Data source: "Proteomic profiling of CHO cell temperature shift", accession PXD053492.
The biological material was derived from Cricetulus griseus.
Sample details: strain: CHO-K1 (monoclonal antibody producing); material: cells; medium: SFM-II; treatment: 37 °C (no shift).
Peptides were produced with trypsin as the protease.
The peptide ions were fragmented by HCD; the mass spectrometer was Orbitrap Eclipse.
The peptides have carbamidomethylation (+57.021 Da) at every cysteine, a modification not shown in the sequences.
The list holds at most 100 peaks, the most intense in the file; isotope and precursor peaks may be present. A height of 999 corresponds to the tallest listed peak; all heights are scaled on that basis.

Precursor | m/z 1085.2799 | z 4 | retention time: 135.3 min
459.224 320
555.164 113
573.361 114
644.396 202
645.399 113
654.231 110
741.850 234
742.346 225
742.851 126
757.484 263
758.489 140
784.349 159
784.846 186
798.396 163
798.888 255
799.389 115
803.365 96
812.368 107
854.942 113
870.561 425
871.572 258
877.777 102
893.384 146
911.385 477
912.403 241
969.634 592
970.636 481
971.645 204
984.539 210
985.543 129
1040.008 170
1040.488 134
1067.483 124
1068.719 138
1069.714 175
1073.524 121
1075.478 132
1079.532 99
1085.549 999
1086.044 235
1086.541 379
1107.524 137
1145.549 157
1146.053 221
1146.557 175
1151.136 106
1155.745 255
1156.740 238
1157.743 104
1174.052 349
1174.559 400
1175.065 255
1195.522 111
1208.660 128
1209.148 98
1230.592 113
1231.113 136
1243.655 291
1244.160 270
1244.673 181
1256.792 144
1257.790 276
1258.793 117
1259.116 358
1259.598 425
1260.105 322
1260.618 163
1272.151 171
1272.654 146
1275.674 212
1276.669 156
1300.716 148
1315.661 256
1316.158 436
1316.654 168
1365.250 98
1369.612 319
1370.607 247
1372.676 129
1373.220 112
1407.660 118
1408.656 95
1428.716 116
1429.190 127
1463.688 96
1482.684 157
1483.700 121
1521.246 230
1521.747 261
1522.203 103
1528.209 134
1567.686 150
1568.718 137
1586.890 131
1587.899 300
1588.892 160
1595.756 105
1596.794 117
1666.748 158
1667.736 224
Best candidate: (-17.03)-QAFHEDTVPVFDLLILGIGPDGHTCSLFPGHPLLQEQEK [strong, 90%]
Modifications: cyclisation to pyroglutamate on the N-terminus
Chemical formula: C198H297N49O59S
Calculated monoisotopic mass: 4337.1467 Da
Precursor error: -12.9 ppm
Matched intensity: 33%
Backbone bonds with an ion: 12 of 38
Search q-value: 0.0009
Residues the ladder does not order: Q1-V8, P9-V10, F11-D12, P20-F28, P29-H31, P32-K39
Ion assignments:
  459.224 int(PVFD)
  741.850 b13 2+
  742.346 b13 2+ isotope
  742.851 b13 2+ 2nd isotope
  798.396 b14 2+
  854.942 b15 2+
  893.384 b8-H2O
  911.385 b8
  984.539 y8
  985.543 y8 isotope
  1107.524 b10
  1145.549 y20 2+
  1146.053 y20 2+ isotope
  1146.557 y20 2+ 2nd isotope
  1174.052 y21 2+
  1174.559 y21 2+ isotope
  1175.065 y21 2+ 2nd isotope
  1230.592 y22 2+
  1259.116 y23 2+
  1275.674 y11
  1276.669 y11 isotope
  1315.661 y24 2+
  1316.158 y24 2+ isotope
  1316.654 y24 2+ 2nd isotope
  1369.612 b12
  1370.607 b12 isotope
  1428.716 y26 2+
  1482.684 b13
  1483.700 b13 isotope
  1595.756 b14